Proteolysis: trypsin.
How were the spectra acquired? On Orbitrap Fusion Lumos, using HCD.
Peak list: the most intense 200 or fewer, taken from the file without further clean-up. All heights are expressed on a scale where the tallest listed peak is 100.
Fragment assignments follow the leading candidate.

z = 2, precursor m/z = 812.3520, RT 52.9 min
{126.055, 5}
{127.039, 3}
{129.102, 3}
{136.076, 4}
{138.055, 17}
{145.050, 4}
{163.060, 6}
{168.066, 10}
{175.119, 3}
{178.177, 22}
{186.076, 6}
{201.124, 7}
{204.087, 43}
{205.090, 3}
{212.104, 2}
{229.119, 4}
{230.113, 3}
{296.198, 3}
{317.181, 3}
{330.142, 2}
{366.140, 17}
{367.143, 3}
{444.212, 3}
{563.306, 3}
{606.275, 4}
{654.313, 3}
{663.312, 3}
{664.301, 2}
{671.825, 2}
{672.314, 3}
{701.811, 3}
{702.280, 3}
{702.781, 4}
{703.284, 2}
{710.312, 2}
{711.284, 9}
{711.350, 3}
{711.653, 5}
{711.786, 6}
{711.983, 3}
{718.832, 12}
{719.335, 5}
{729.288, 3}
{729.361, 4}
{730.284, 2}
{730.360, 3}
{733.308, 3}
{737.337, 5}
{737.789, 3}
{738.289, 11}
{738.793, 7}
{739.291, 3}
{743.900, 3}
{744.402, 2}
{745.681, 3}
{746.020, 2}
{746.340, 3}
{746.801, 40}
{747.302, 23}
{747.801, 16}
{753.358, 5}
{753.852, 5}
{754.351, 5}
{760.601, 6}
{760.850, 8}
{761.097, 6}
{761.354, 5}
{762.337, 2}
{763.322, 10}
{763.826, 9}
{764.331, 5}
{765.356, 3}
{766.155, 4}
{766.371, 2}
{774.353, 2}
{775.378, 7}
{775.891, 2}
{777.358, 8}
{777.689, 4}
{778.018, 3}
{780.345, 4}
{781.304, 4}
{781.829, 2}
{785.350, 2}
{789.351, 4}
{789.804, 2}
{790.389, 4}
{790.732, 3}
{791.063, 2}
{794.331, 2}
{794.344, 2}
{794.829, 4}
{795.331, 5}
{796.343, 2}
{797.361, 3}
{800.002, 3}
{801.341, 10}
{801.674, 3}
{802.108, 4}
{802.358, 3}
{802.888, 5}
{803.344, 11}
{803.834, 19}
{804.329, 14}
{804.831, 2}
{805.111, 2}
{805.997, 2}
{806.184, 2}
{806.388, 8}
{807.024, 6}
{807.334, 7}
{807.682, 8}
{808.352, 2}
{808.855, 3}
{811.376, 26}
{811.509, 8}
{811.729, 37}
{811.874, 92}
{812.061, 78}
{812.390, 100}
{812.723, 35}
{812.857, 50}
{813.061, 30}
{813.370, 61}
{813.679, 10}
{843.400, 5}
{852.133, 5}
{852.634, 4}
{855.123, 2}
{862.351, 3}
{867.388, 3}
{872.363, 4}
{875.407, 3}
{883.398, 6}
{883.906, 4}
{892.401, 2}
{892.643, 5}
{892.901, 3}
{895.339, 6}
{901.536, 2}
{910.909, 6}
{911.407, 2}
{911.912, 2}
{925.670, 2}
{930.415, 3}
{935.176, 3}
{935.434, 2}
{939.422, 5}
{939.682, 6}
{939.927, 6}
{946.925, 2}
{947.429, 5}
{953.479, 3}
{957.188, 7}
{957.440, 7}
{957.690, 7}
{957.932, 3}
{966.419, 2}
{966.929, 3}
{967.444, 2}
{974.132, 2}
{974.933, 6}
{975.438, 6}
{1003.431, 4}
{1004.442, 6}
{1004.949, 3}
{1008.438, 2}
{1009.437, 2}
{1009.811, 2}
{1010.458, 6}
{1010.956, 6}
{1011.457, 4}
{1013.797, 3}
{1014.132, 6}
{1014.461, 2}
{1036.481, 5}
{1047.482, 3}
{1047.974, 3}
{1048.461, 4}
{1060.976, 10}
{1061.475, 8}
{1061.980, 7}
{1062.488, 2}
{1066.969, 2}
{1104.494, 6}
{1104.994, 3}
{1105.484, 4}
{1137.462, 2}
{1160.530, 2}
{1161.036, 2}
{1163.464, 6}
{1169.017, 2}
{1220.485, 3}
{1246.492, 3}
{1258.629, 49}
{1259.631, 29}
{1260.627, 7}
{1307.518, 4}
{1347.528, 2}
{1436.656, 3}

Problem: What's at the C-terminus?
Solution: Leucine or isoleucine (L/I).

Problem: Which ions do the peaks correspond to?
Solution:
317.181 y3
781.304 y7
895.339 y8
729.361 b6
843.400 b7
1003.431 b8
1163.464 b9
1220.485 b10
1307.518 b11
711.284 b12²⁺
746.801 b13²⁺
444.212 y5-NH3
711.350 b6-H2O
702.280 b12-H2O²⁺
737.789 b13-H2O²⁺
738.289 b13-NH3²⁺
975.438 a8
803.344 precursor-H2O²⁺
803.834 precursor-NH3²⁺
330.142 internal-GSNA
702.781 b12-H2O²⁺ 13C
703.284 b12-H2O²⁺ 13C2
711.786 b12²⁺ 13C
730.360 b6 13C
738.793 b13-NH3²⁺ 13C
739.291 b13-NH3²⁺ 13C2
747.302 b13²⁺ 13C
747.801 b13²⁺ 13C2
804.329 precursor-NH3²⁺ 13C
804.831 precursor-NH3²⁺ 13C2

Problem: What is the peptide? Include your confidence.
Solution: TFHETLNC(+57.02)C(+57.02)GSNAL
Estimated probability: 99%